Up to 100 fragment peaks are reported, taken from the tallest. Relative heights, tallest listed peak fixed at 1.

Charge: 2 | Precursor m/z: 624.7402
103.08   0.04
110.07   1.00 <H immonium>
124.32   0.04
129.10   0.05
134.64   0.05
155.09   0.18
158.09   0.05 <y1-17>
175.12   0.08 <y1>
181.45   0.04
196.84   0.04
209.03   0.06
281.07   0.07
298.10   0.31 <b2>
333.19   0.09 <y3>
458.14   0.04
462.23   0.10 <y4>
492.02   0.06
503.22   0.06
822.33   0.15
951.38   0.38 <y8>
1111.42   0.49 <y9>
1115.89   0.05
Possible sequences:
1. HC[+57.0215]EC[+57.0215]AEEGTR (confident, 99%)
Calculated mass: 1247.4659 Da | Precursor mass error: -0.1 ppm | Cleavages seen: 5 of 9 | From protein: Cullin-associated NEDD8-dissociated protein 1 (CAND1, Q86VP6) | Residues: 939-948 | Organism: Homo sapiens

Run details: The sample was obtained from Homo sapiens. Proteins were subjected to digestion with trypsin. Which instrument? Q Exactive HF.